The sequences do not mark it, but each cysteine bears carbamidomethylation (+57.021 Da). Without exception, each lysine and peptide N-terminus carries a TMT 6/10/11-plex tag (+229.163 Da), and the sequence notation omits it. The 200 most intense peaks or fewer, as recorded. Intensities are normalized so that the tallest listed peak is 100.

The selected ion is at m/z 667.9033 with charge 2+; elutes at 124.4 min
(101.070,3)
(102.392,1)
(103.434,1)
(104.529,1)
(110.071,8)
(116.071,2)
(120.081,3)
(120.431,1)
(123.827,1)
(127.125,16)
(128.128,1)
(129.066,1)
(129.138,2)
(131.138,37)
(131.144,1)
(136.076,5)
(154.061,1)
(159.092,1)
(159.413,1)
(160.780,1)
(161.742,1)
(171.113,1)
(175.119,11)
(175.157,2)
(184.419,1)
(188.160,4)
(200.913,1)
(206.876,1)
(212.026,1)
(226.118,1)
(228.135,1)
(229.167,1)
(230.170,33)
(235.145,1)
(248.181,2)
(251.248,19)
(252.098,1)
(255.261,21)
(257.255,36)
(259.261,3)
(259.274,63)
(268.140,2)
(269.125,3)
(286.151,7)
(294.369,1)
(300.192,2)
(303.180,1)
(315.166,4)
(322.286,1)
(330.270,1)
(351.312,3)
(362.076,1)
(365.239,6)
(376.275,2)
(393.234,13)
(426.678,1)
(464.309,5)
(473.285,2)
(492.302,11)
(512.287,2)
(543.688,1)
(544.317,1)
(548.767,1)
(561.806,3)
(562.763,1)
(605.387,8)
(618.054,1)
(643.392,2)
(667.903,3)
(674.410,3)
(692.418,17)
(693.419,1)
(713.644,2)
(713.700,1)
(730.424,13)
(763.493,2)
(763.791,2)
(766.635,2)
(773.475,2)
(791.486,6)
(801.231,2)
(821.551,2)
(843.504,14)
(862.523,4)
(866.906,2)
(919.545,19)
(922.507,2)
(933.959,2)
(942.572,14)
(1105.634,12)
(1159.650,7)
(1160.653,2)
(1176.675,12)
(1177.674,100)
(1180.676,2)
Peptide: YVISVAGIQR (high, 99%)
Modifications: only the fixed ones; Precursor error: -0.0 ppm; From protein: P/Homo B domain-containing protein (MGAL_10B091026, A0A8B6F6W8); Organism: Mytilus galloprovincialis; Precursor neutral mass: 1333.792 Da
Peak assignments: 101.070 immonium Q, 127.125 reporter, 128.128 reporter, 129.138 reporter, 131.138 reporter, 131.144 reporter, 136.076 immonium Y, 175.119 y1, 228.135 int(VAG), 230.170 intact tag, 286.151 y2-NH3, 300.192 int(VIS), 303.180 y2, 315.166 int(SVAG), 365.239 a1, 393.234 b1, 464.309 a2, 473.285 y4, 492.302 b2, 544.317 y5, 605.387 b3, 643.392 y6, 667.903 prec²⁺, 674.410 b4-H2O, 692.418 b4, 693.419 b4 13C, 730.424 y7, 763.493 a5, 773.475 b5-H2O, 791.486 b5, 843.504 y8, 862.523 b6, 919.545 b7, 942.572 y9

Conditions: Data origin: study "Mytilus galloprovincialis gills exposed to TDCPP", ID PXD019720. Organism: Mytilus galloprovincialis. The sample: run type: fraction series; material: gills; mixed conditions: control, solvent control (acetone) and TDCPP 10 µg/L at 7 and 28 days; extract: high pH reversed-phase peptide fraction; fraction: fraction 7. The enzyme used for digestion was trypsin. The data come from LTQ Orbitrap Elite.